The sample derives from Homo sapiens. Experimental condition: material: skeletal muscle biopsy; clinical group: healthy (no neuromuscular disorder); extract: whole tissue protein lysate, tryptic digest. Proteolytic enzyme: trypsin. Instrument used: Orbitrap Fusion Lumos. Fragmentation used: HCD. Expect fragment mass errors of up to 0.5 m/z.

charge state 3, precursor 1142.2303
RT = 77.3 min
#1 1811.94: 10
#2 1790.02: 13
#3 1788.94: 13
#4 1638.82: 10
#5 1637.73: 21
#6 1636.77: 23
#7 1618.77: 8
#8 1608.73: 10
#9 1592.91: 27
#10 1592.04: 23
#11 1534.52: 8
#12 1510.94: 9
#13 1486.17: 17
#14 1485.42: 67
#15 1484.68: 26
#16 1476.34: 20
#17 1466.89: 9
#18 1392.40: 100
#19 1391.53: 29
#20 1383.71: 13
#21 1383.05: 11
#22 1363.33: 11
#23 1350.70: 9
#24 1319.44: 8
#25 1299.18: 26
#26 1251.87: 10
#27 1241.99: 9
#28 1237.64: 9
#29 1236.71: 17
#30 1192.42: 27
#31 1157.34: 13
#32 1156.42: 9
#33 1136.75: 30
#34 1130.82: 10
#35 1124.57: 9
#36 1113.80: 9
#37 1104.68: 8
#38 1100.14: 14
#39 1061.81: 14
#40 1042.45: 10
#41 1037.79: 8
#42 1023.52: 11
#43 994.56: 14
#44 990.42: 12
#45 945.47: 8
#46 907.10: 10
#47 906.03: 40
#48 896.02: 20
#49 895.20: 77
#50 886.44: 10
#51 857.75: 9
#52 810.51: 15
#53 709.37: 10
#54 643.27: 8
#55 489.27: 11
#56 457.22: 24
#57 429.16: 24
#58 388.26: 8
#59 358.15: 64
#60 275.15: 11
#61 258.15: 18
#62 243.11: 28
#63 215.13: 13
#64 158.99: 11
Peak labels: no ion series assigned
Suggested sequence: unassigned
Measured neutral mass: 3423.669 Da